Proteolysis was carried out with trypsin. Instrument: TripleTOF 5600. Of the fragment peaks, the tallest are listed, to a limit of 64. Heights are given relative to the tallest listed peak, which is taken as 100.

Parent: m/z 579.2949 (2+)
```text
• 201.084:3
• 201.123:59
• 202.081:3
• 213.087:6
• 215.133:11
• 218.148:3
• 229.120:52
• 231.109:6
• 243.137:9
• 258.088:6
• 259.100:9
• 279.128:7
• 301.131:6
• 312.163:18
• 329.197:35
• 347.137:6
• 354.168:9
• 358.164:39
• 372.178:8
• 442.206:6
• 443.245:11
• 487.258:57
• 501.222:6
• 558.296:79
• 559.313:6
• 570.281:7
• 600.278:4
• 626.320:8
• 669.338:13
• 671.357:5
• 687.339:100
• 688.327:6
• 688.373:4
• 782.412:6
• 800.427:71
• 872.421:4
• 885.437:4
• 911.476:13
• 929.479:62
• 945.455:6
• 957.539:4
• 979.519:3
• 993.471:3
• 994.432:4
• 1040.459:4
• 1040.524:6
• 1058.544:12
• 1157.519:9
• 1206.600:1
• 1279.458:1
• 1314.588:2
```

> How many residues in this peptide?
A total of 11 residues.

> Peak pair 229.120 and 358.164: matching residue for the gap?
The spacing comes out at 129.044. That corresponds to glutamate (E), residue mass 129.043.

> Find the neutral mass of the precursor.
1156.575 Da, where the mass equals 2 times (m/z − 1.00728).

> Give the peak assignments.
329.197 is y3, 487.258 is y5, 558.296 is y6, 687.339 is y7, 800.427 is y8, 929.479 is y9, 229.120 is b2, 358.164 is b3, 600.278 is b5, 312.163 is y3-NH3, 669.338 is y7-H2O, 782.412 is y8-H2O, 911.476 is y9-H2O, 201.123 is a2, 570.281 is p-H2O²⁺, 354.168 is int EEL-H2O, 372.178 is int EEL, 501.222 is int EELE

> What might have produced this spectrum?
VEELEAGTPGR
Probability: 99%